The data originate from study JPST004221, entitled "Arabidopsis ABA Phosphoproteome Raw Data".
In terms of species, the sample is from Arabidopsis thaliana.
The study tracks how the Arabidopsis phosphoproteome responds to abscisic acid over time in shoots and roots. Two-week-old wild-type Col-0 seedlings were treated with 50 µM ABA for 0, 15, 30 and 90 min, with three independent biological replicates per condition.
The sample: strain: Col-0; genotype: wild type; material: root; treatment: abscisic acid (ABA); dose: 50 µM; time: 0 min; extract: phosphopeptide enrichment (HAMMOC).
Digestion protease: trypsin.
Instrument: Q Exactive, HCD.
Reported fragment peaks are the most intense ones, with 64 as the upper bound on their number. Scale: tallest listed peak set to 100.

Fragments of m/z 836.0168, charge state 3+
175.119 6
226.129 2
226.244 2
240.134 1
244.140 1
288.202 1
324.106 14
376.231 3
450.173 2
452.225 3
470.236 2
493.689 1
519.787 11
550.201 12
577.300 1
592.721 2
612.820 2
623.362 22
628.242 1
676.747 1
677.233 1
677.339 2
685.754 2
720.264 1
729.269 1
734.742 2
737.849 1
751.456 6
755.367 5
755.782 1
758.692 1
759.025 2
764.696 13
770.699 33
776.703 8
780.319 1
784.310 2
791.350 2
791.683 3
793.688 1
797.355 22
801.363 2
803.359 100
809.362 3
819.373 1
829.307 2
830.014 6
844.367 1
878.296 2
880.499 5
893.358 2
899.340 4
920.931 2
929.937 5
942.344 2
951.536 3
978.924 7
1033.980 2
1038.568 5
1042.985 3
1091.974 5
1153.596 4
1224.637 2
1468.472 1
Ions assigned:
ion	m/z
y1	175.119
y2	288.202
y5	623.362
y6	751.456
y6++	376.231
y7	880.499
y8	951.536
y9	1038.568
y9++	519.787
y10	1153.596
y10++	577.300
y11	1224.637
y11++	612.820
y12++	677.339
y17++	978.924
y19++	1091.974
b2	324.106
b4	550.201
b6	784.310
b7	899.340
b7++	450.173
b8++	493.689
b11++	677.233
b12	1468.472
b12++	734.742
b15++	878.296
b16++	942.344
y14-H3PO4++	755.367
y17-H3PO4++	929.937
y19-H3PO4++	1042.985
b2-H3PO4	226.129
b4-H3PO4	452.225
b7-H3PO4	801.363
b10-H3PO4++	592.721
b11-H3PO4++	628.242
b12-H3PO4++	685.754
b13-H3PO4++	729.269
b15-H3PO4++	829.307
b16-H3PO4++	893.358
precursor-H3PO4+++	803.359
precursor-H2O+++	830.014
Top hit: RS(ph)PEPHDSS(ph)EADSAEKPTHIR
P(correct): 80%
Could also be: RS(ph)PEPHDS(ph)SEADSAEKPTHIR - 15%
Same sequence; the site is what is uncertain.
Observed mass: 2505.029 Da